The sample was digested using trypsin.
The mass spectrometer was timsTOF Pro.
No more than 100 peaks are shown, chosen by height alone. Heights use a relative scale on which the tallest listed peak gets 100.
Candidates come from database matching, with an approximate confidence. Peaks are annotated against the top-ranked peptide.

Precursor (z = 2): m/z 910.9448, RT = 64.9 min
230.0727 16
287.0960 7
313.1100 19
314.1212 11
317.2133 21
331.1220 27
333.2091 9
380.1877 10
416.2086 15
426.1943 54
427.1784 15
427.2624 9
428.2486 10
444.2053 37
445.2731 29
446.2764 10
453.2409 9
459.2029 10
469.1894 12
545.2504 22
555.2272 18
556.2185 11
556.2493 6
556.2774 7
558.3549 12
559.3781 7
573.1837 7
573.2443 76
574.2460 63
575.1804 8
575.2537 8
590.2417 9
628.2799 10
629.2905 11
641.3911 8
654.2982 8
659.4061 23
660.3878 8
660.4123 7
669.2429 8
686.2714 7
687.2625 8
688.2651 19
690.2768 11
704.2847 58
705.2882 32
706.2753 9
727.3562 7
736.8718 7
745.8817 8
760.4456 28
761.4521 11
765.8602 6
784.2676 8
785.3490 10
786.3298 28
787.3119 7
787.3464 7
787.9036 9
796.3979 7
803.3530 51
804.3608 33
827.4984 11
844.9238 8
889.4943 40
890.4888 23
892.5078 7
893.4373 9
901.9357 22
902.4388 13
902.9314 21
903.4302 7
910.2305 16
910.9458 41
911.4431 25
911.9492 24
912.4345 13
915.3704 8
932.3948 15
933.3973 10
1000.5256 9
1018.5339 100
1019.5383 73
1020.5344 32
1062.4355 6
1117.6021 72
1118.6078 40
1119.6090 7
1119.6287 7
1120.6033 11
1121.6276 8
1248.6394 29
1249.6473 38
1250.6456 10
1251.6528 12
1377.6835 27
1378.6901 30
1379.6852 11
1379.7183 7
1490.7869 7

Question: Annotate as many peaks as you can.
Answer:
230.07	b2
313.11	b3-H2O
317.21	y3
331.12	b3
416.21	a4
426.19	b4-H2O
427.18	b4-NH3
427.26	y4-H2O
428.25	y4-NH3
444.21	b4
445.27	y4
446.28	y4 isotope
459.20	DTLE internal
545.25	a5
556.22	b5-NH3
558.35	y5
573.24	b5
641.39	y6-H2O
659.41	y6
660.41	y6 isotope
686.27	b6-H2O
687.26	b6-NH3
704.28	b6
705.29	b6 isotope
736.87	y13-H2O++
745.88	y13++
760.45	y7
761.45	y7 isotope
785.35	b7-H2O
786.33	b7-NH3
787.90	y14-NH3++
803.35	b7
804.36	b7 isotope
844.92	y15-H2O++
889.49	y8
901.94	precursor-H2O++
902.44	precursor-H2O++ isotope
910.95	precursor++
911.44	precursor++ isotope
911.95	precursor++ 2nd isotope
915.37	b8-NH3
932.39	b8
933.40	b8 isotope
1000.53	y9-H2O
1018.53	y9
1019.54	y9 isotope
1020.53	y9 2nd isotope
1117.60	y10
1118.61	y10 isotope
1119.61	y10 2nd isotope
1248.64	y11
1249.65	y11 isotope
1250.65	y11 2nd isotope
1251.65	y11 3rd isotope
1377.68	y12
1378.69	y12 isotope
1379.69	y12 2nd isotope

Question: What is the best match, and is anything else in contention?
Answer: NDTLEMVEETTLQGLK (prob. 99%)

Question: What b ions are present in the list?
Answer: b2, b3, b4, b5, b6, b7 and b8.